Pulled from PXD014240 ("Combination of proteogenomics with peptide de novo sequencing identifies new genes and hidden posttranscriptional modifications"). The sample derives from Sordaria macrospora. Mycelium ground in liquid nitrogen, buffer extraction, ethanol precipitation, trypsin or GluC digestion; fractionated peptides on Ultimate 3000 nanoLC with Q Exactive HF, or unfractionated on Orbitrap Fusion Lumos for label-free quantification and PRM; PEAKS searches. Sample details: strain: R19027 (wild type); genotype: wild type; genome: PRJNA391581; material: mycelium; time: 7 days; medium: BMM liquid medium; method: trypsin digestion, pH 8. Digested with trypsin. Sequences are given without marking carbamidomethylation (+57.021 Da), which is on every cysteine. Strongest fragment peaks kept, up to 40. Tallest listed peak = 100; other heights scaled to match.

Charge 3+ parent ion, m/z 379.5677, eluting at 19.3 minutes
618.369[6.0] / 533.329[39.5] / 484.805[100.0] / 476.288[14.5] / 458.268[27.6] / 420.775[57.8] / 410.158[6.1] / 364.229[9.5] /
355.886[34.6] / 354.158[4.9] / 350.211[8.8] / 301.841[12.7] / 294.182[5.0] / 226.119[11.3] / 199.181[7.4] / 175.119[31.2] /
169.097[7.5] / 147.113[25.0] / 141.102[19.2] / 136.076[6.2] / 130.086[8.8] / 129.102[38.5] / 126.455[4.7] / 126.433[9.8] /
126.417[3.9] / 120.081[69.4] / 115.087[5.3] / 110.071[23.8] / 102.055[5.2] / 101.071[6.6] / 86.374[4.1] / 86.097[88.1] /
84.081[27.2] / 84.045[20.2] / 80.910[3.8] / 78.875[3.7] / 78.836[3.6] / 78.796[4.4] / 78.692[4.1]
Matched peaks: 175.119 -> y1, 458.268 -> y4, 364.229 -> y6^2, 420.775 -> y7^2, 484.805 -> y8^2, 533.329 -> y9^2, 355.886 -> y9^3, 169.097 -> b2, 476.288 -> y8-17^2, 141.102 -> a2, 226.119 -> internal-PQ, 84.045 -> Q-17 immonium, 86.097 -> L/I immonium, 101.071 -> Q immonium
Ranking:
  APQIIRPVSR (99%)
Mods: none | Elemental formula: C50H89N17O13 | Calculated monoisotopic mass: 1135.6826 Da | Explained intensity: 61% | Bond coverage: 6 of 9 | From protein: U-box domain-containing protein (SMACR_04077, A0A8S8ZK50) | Location: 82-91 | Taxon: Sordaria macrospora | Stretches of unproven order: I5-R6, P7-S9